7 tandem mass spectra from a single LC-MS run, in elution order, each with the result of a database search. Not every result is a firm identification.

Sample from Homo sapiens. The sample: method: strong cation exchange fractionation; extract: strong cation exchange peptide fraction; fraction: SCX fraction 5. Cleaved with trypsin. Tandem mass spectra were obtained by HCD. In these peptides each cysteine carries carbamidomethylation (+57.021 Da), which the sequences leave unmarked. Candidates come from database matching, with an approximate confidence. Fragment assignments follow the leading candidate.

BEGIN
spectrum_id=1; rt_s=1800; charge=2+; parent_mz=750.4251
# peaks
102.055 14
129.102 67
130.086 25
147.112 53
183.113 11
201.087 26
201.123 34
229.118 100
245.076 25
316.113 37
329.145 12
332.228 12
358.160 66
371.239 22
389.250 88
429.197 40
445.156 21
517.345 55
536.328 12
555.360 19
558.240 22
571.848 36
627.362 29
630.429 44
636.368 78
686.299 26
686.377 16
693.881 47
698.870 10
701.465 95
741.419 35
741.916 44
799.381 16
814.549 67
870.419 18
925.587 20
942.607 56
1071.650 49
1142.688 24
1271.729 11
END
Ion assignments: 147.112 (y1 +K) | 332.228 (y3 +GK) | 389.250 (y4 +G) | 517.345 (y5 +K) | 630.429 (y6 +L) | 701.465 (y7 +A) | 814.549 (y8 +I) | 942.607 (y9 +Q) | 1071.650 (y10 +E) | 536.328 (y10++) | 1142.688 (y11 +A) | 571.848 (y11++) | 1271.729 (y12 +E) | 636.368 (y12++) | 693.881 (y13++ +D) | 229.118 (b2 +LD) | 358.160 (b3 +E) | 429.197 (b4 +A) | 558.240 (b5 +E) | 686.299 (b6 +Q) | 799.381 (b7 +I) | 870.419 (b8 +A) | 129.102 (y1-H2O) | 130.086 (y1-NH3) | 371.239 (y4-H2O) | 925.587 (y9-NH3) | 627.362 (y12-H2O++) | 201.123 (a2) | 741.419 (p-H2O++) | 741.916 (p-NH3++) | 201.087 (int EA) | 245.076 (int DE) | 316.113 (int DEA) | 329.145 (int AEQ) | 445.156 (int DEAE) | 102.055 (immonium E)
Suggested sequence: LDEAEQIALKGGKK, 50% or LDEAEQLALKGGKK, 50%

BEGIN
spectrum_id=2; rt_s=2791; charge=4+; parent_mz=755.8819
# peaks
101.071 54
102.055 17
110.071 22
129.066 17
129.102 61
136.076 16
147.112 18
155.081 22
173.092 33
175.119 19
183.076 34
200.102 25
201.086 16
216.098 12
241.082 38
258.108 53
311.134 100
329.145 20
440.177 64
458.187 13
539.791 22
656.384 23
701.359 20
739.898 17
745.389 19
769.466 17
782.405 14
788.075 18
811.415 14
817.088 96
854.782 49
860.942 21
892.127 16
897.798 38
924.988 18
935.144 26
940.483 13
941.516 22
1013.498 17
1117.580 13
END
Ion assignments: 175.119 (y1 +R) | 656.384 (y5) | 769.466 (y6 +I) | 941.516 (y8 +GD) | 539.791 (y9++ +H) | 860.942 (y15++) | 924.988 (y16++ +K) | 1117.580 (y20++) | 745.389 (y20+++) | 201.086 (b2 +EA) | 329.145 (b3 +Q) | 458.187 (b4 +E) | 183.076 (b2-H2O) | 311.134 (b3-H2O) | 440.177 (b4-H2O) | 102.055 (a1) | 173.092 (a2) | 200.102 (int AQ) | 216.098 (int QS) | 258.108 (int QE) | 101.071 (immonium Q) | 110.071 (immonium H)
Suggested sequence: EAQELSQ[Deamidated]NSAIKQDAQSLHGDIPQKQR, 50% or EAQELSQN[Deamidated]SAIKQDAQSLHGDIPQKQR, 20% or EAQELSQNSAIKQDAQSLHGDIPQKQR picked at isotope +1, 15%

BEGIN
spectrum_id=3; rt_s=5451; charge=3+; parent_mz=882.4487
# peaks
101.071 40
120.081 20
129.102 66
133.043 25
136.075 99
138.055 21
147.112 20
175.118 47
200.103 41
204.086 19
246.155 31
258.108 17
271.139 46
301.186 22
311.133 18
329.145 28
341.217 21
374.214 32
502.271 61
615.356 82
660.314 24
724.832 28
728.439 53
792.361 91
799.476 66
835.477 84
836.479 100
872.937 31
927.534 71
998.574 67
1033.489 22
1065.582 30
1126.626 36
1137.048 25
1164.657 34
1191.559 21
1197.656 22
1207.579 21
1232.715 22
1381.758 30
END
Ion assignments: 175.118 (y1 +R) | 246.155 (y2 +A) | 374.214 (y3 +Q) | 502.271 (y4 +Q) | 615.356 (y5 +L) | 728.439 (y6 +I) | 799.476 (y7 +A) | 927.534 (y8 +Q) | 998.574 (y9 +A) | 1126.626 (y10 +Q) | 1197.656 (y11 +A) | 1033.489 (b11) | 1191.559 (b13 +SA) | 660.314 (b14++ +Q) | 724.832 (b15++ +E) | 200.103 (int AQ) | 258.108 (int QE) | 271.139 (int AQA) | 311.133 (int AQE-H2O) | 329.145 (int AQE) | 101.071 (immonium Q) | 136.075 (immonium Y)
Suggested sequence: YGGDGSKGPTISAQEAQAQAILQQAR, 99%
Calculated monoisotopic mass: 2644.3205 Da
Mass error: +1.4 ppm

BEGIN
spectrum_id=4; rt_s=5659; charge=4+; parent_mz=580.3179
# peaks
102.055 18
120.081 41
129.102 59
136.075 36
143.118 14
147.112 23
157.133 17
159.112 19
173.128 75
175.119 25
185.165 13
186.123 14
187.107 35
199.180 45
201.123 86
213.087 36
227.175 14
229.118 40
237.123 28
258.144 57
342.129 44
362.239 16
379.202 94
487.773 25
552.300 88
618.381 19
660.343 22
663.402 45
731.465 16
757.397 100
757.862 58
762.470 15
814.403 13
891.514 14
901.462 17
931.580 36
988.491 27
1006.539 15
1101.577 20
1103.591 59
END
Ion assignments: 147.112 (y1 +K) | 362.239 (y3 +SK) | 159.112 (y4+++ +L) | 663.402 (y6 +ST) | 762.470 (y7 +V) | 891.514 (y8 +E) | 1006.539 (y9 +D) | 1103.591 (y10 +P) | 552.300 (y10++) | 201.123 (b2 +LS) | 988.491 (b9) | 1101.577 (b10 +L) | 129.102 (y1-H2O) | 173.128 (a2) | 342.129 (int PDE) | 102.055 (immonium E)
Suggested sequence: LSLDNTKDTLLPDEVSTLSKK picked at isotope +1, 90%
Calculated monoisotopic mass: 2316.2424 Da

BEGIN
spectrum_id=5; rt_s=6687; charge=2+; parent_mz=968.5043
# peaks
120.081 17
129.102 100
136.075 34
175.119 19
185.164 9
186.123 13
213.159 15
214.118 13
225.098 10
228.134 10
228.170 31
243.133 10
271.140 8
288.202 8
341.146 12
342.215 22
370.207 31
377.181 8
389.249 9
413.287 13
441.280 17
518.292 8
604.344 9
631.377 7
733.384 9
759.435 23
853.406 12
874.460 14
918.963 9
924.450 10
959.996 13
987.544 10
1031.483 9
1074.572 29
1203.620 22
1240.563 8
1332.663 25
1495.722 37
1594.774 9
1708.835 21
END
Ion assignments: 175.119 (y1 +R) | 288.202 (y2 +L) | 389.249 (y3 +T) | 518.292 (y4 +E) | 631.377 (y5 +L) | 759.435 (y6 +Q) | 874.460 (y7 +D) | 987.544 (y8 +L) | 1074.572 (y9 +S) | 1203.620 (y10 +E) | 1332.663 (y11 +E) | 1495.722 (y12 +Y) | 1708.835 (y14 +NV) | 918.963 (y15++ +K) | 228.170 (b2 +VK) | 342.215 (b3 +N) | 441.280 (b4 +V) | 604.344 (b5 +Y) | 733.384 (b6 +E) | 413.287 (a4) | 959.996 (p-NH3++) | 186.123 (int NV-CO) | 214.118 (int NV) | 243.133 (int LE) | 377.181 (int NVY) | 136.075 (immonium Y)
Suggested sequence: VKNVYEESLDQLETLR, 99%
Calculated monoisotopic mass: 1934.9949 Da
Mass error: -0.5 ppm

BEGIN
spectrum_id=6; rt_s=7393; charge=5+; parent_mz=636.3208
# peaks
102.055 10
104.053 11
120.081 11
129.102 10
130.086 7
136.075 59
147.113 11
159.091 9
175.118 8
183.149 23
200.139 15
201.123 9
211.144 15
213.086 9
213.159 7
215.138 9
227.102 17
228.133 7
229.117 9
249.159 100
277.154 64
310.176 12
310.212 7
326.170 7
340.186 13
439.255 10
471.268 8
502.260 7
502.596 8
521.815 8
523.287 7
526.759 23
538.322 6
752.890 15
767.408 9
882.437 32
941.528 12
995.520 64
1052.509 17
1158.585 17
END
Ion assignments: 175.118 (y1 +R) | 1052.509 (y9) | 526.759 (y9++) | 752.890 (y13++) | 502.260 (y13+++) | 200.139 (y3-NH3++) | 310.212 (int IVP) | 326.170 (int VEP) | 340.186 (int PEI) | 439.255 (int PIVE) | 102.055 (immonium E) | 136.075 (immonium Y) | 502.596 (y13+++ isotope)
Suggested sequence: YASICQQN[Deamidated]GIVPIVEPEILPDGDHDLKR, 45% or YASICQQ[Deamidated]NGIVPIVEPEILPDGDHDLKR, 5% or YASICQ[Deamidated]QNGIVPIVEPEILPDGDHDLKR, 5% or something unlisted, 45%

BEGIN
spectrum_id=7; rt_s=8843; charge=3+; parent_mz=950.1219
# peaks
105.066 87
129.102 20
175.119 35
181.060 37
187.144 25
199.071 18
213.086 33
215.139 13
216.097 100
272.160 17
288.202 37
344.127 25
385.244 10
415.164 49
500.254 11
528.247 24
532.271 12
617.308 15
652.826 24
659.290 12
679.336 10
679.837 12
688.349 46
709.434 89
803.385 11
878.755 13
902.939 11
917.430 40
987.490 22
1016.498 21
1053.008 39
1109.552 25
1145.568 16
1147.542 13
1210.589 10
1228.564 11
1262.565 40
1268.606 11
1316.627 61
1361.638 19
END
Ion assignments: 175.119 (y1 +R) | 288.202 (y2 +I) | 709.434 (y6) | 1228.564 (y10) | 987.490 (y17++) | 1053.008 (y18++ +M) | 1109.552 (y19++ +I) | 1210.589 (y21++ +MA) | 1316.627 (y23++ +PD) | 216.097 (b2 +SQ) | 199.071 (b2-NH3) | 344.127 (int PDM) | 415.164 (int PDMA) | 528.247 (int PDMAI) | 659.290 (int PDMAIM)
Suggested sequence: SQPDMAIMAVNSFVKDCEDPNPLIR picked at isotope +1, 90%
Calculated monoisotopic mass: 2846.3401 Da